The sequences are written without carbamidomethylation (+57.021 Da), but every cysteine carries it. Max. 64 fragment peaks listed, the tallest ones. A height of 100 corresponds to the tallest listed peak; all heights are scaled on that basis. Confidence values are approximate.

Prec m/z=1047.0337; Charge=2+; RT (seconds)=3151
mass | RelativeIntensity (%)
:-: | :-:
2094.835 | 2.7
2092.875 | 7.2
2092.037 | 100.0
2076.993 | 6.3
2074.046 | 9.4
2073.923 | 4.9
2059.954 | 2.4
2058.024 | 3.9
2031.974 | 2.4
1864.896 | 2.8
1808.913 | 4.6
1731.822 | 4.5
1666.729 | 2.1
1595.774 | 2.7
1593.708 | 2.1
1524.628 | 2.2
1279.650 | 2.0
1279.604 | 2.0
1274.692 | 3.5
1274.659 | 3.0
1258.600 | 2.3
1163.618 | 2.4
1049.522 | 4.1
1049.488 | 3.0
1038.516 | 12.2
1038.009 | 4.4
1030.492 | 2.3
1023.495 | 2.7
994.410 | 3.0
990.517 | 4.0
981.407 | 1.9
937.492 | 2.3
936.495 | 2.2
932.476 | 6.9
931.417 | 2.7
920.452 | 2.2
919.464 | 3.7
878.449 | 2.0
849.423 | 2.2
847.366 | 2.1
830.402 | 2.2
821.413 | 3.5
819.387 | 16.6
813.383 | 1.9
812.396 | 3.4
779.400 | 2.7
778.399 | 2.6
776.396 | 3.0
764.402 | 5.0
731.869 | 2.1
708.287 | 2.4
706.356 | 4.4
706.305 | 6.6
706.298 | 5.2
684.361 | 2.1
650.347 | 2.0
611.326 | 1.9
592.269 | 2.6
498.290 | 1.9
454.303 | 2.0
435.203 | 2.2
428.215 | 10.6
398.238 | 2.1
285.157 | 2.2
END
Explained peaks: y5 at 592.269 | y6 at 706.298 | y7 at 819.387 | y8 at 932.476 | y14++ at 776.396 | y17 at 1808.913 | b3 at 285.157 | b4 at 398.238 | b9 at 830.402 | b13 at 1274.659 | b7-H2O at 611.326 | b9-H2O at 812.396 | b9-NH3 at 813.383 | b11-H2O at 1030.492 | p-H2O++ at 1038.009 | p-NH3++ at 1038.516 | internal IILN at 454.303
Proposed sequence: NGLLGSSNSAFIILNEDNSK (prob. 90%)
Molecular formula: C89H145N25O33
Calculated monoisotopic mass: 2092.0437 Da
Measured neutral mass: 2092.053 Da
Residues the ladder does not order: N1-L3, G5-S6, S7-S9, A10-I12, E16-K20

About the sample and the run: The sample originates from Chryseobacterium nematophagum. The sample: material: culture supernatant (secreted proteins); time: overnight culture; extract: TCA precipitation. Protein cleavage by trypsin. Tandem mass spectra were obtained on timsTOF HT.